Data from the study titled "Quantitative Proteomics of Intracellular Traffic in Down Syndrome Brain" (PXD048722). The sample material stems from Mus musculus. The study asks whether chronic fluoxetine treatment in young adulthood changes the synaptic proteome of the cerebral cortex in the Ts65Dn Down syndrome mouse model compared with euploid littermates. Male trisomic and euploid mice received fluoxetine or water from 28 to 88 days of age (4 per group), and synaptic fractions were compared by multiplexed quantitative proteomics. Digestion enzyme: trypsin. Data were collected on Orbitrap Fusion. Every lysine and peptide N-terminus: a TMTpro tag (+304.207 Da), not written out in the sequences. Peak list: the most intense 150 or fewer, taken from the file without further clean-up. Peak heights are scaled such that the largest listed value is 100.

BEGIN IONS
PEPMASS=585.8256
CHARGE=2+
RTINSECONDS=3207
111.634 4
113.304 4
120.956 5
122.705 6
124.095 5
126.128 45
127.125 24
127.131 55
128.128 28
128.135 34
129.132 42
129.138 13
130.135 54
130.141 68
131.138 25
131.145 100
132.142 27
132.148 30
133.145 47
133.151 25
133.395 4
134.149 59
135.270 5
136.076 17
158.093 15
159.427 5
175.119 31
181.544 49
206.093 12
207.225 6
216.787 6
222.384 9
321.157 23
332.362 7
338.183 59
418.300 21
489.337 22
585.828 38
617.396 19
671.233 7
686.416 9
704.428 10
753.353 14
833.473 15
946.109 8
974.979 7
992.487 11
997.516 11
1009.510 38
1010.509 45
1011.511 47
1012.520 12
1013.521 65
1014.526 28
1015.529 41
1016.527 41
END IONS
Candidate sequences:
1) LAQSEYR (confidence 0.99)
PTMs: only the fixed ones; Chemical formula: C45[13C]7H84N12[15N]2O16; Calculated monoisotopic mass: 1169.6365 Da; Cleavages seen: 6 of 6
What each peak is:
126.128 tag reporter
127.125 tag reporter
127.131 tag reporter
128.128 tag reporter
128.135 tag reporter
129.132 tag reporter
129.138 tag reporter
130.135 tag reporter
130.141 tag reporter
131.138 tag reporter
131.145 tag reporter
132.142 tag reporter
132.148 tag reporter
133.145 tag reporter
133.151 tag reporter
134.149 tag reporter
136.076 Y immonium
158.093 y1-NH3
175.119 y1
321.157 y2-NH3
338.183 y2
418.300 b1
489.337 b2
585.828 prec 2+
617.396 b3
686.416 b4-H2O
704.428 b4
753.353 y6
833.473 b5